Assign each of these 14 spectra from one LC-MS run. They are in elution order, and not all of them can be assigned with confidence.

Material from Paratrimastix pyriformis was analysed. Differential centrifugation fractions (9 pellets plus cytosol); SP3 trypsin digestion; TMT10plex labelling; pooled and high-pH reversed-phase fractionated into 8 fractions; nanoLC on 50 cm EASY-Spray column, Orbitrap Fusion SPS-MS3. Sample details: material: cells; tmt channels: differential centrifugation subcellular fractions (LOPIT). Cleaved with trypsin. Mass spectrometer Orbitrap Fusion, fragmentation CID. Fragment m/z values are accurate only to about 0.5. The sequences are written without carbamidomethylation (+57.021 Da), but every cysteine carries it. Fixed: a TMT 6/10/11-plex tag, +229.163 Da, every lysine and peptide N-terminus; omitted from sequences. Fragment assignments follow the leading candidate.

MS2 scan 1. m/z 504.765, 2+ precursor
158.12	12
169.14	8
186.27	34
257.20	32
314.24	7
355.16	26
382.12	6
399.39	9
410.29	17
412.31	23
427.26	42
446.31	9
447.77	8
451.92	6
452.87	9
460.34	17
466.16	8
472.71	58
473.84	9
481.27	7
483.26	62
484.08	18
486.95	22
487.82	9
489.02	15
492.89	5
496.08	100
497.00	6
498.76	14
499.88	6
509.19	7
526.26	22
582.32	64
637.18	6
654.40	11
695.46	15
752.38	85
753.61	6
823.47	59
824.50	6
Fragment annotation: no ion series assigned
First choice: no confident match

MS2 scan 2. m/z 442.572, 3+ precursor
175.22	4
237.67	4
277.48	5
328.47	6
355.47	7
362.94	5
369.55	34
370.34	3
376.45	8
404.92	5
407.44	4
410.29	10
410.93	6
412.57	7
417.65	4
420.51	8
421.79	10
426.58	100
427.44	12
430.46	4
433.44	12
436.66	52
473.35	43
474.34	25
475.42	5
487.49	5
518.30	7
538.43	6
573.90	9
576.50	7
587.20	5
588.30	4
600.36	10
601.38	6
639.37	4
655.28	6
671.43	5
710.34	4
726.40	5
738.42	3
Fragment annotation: no ion series assigned
First choice: unknown

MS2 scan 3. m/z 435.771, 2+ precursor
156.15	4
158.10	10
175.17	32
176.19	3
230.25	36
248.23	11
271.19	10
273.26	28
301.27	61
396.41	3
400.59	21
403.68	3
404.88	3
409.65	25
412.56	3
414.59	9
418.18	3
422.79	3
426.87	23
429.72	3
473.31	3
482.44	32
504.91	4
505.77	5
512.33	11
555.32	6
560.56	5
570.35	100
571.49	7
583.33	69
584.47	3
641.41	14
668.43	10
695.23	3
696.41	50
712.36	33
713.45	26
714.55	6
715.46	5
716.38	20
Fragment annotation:
y(6)	570.35
b(5)	583.33
b(1)	301.27
b(6)	696.41
y(1)	175.17
a(1)	273.26
precursor-H2O++	426.87
b(4)	512.33
y(2)-NH3	271.19
y(1)-NH3	158.10
a(6)	668.43
y(6) 13C	571.49
a(5)	555.32
b(5) 13C	584.47
y(5)	473.31
First choice: APGGALR - 0.80 or APGGAIR - 0.05

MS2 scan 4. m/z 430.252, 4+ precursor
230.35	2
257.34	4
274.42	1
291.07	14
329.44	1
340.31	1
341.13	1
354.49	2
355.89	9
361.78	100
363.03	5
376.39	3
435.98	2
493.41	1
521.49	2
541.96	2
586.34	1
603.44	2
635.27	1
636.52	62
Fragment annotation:
y(5)+++	361.78
b(4)	636.52
y(5)-H2O+++	355.89
y(2)++	257.34
y(1)	376.39
y(5)++	541.96
First choice: GAYDPDKHK - 0.95
Chemical formula: C69[13C]12H127N16[15N]3O21
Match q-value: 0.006
From protein: Trehalase (PAPYR_6111, A0ABQ8UFV5)
Protein's organism: Paratrimastix pyriformis

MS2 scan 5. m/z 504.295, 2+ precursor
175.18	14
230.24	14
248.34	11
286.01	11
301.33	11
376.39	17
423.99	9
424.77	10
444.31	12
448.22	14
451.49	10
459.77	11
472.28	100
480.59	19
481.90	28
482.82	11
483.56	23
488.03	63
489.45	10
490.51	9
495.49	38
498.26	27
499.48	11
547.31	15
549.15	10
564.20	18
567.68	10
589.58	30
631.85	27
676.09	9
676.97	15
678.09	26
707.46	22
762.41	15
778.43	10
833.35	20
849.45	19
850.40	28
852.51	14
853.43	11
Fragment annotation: no ion series assigned
First choice: unassigned

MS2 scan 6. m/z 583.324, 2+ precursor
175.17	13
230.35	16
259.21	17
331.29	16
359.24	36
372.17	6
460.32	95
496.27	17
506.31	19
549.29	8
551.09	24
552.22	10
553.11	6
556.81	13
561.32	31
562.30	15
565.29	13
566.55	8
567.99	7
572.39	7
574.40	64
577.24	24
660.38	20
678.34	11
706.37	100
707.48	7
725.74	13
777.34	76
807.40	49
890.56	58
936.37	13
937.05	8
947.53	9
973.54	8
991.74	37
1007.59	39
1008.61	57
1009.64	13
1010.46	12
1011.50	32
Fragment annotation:
b(4)	706.37
y(4)	460.32
b(5)	777.34
precursor-H2O++	574.40
b(6)	890.56
y(7)	807.40
b(1)	359.24
b(3)	577.24
y(6)	660.38
b(2)	506.31
y(2)-NH3	259.21
a(1)	331.29
y(1)	175.17
a(4)	678.34
a(3)	549.29
b(7)-H2O	973.54
y(5)-NH3	572.39
b(4) 13C	707.48
y(3)-NH3	372.17
First choice: EFAEAITR - 0.98
Chemical formula: C49[13C]4H85N12[15N]O16
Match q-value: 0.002
From protein: UDP-glycosyltransferase TURAN (PAPYR_6104, A0ABQ8ULF1)
Protein's organism: Paratrimastix pyriformis

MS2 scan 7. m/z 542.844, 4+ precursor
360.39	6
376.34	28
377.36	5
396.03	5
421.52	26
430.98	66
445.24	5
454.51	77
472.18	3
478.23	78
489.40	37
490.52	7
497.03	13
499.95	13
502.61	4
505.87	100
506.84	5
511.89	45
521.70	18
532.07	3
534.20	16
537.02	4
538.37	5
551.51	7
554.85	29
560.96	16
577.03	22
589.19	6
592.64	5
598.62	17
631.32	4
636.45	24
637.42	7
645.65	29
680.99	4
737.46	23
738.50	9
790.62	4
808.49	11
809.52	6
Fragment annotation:
b(10)+++	478.23
b(9)+++	454.51
b(8)+++	430.98
b(11)+++	511.89
y(2)	489.40
b(8)++	645.65
y(1)	376.34
y(3)	636.45
y(4)	737.46
b(7)++ or y(9)-H2O++	577.03
b(13)+++	598.62
b(12)+++	560.96
b(5)++ or y(7)-H2O++	499.95
y(5)	808.49
y(4) 13C	738.50
y(3) 13C	637.42
y(2) 13C	490.52
y(5) 13C	809.52
y(1) 13C	377.36
b(9)++	680.99
First choice: KAQVLPGHAATFIK - 0.95
Chemical formula: C93[13C]12H173N22[15N]3O23
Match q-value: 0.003
From protein: Clathrin heavy chain (PAPYR_10260, A0ABQ8U846)
Protein's organism: Paratrimastix pyriformis

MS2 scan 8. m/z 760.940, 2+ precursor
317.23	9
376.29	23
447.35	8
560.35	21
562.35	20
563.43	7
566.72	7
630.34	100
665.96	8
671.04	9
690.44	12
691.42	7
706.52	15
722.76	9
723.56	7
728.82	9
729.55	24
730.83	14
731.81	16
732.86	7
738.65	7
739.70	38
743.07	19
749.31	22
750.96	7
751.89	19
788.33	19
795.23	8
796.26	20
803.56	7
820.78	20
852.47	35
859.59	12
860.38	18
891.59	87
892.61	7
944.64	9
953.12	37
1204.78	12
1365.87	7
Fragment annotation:
b(4)	630.34
y(6)	891.59
y(1)	376.29
y(3)	560.35
precursor-H2O++	751.89
y(4)-NH3	706.52
y(9)	1204.78
b(1)	317.23
y(2)	447.35
y(6) 13C	892.61
First choice: SPTDPAYLAK - 0.90
Chemical formula: C64[13C]8H115N13[15N]2O20
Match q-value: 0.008
From protein: Nucleic acid-binding (PAPYR_6098, A0ABQ8UIN3)
Protein's organism: Paratrimastix pyriformis

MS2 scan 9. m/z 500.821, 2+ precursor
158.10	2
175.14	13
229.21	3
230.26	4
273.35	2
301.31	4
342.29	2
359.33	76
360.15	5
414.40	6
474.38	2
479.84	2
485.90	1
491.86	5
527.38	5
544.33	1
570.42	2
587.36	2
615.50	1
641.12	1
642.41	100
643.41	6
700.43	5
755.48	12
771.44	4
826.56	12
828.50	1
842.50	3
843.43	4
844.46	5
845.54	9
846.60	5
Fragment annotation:
b(4)	642.41
y(3)	359.33
y(1)	175.14
b(6)	826.56
b(5)	755.48
b(4) 13C	643.41
b(2)	414.40
y(6)	700.43
y(3) 13C	360.15
precursor-H2O++	491.86
b(3)	527.38
b(1)	301.31
y(5)	587.36
y(1)-NH3	158.10
First choice: ALLDIAR - 0.98
Chemical formula: C42[13C]4H82N11[15N]O12
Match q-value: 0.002
From protein: Cullin-associated NEDD8-dissociated protein 1 (PAPYR_1660, A0ABQ8UUC3)
Protein's organism: Paratrimastix pyriformis

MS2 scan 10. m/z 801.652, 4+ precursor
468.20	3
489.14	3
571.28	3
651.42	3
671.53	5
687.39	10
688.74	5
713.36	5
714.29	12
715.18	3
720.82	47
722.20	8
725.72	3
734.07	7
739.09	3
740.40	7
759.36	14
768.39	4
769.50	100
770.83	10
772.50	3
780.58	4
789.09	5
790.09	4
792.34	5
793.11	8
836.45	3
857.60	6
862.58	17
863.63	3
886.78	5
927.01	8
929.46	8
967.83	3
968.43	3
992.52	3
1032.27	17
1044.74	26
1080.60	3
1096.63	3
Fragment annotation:
y(13)++	769.50
y(19)+++	720.82
b(7)	1044.74
y(18)++	1032.27
y(15)++ or b(21)+++	862.58
y(20)+++	759.36
b(4)	687.39
b(6)	929.46
y(16)++	927.01
y(19)++	1080.60
First choice: QEEALEDPPIEEGAPYESHPHFALLR - 0.90
Chemical formula: C141[13C]4H216N35[15N]O46
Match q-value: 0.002
From protein: HECT E3 ubiquitin ligase (PAPYR_1323, A0ABQ8UTH5)
Protein's organism: Paratrimastix pyriformis

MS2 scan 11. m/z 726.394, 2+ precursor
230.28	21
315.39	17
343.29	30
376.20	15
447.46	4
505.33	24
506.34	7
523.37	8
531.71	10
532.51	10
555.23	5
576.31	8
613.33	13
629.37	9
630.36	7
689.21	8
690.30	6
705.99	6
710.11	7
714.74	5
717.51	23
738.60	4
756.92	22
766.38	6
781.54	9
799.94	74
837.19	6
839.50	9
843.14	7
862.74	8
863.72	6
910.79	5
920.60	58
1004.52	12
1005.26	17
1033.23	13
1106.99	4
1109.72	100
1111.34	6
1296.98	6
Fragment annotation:
y(10)	1109.72
b(1)	343.29
precursor-H2O++	717.51
a(1)	315.39
y(5)	613.33
b(6)	839.50
y(10)++	555.23
First choice: IPNVGEAFYGR - 0.40

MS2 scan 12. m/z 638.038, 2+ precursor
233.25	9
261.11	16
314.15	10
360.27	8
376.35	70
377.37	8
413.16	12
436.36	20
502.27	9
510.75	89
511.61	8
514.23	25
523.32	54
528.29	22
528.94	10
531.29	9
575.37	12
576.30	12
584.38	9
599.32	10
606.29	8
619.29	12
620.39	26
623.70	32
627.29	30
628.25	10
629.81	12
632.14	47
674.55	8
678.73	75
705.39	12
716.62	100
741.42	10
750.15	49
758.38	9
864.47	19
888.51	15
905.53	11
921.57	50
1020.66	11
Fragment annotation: no ion series assigned
First choice: unknown

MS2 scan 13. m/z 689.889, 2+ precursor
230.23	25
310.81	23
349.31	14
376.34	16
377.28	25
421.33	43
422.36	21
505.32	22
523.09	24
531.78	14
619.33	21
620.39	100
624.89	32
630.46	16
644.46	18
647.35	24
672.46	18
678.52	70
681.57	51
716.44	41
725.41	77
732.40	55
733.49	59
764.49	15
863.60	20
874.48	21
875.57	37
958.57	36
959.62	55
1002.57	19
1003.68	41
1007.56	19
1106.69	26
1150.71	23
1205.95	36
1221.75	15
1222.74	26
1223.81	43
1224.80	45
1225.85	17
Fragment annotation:
b(5)	732.40
y(3)	421.33
b(7)	958.57
b(1)	377.28
y(5)	647.35
b(2)	505.32
b(4)	619.33
y(8)	874.48
y(9)	1002.57
a(1)	349.31
First choice: FQGGLPEFVR - 0.75

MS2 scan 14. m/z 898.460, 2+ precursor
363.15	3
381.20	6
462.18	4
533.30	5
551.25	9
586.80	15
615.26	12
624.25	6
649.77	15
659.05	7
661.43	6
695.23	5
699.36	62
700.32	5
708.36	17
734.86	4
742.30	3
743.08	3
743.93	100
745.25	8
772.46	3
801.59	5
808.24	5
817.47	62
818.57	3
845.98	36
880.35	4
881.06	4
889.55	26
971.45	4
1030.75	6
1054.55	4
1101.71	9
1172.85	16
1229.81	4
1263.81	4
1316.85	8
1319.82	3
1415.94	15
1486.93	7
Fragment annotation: no ion series assigned
First choice: unknown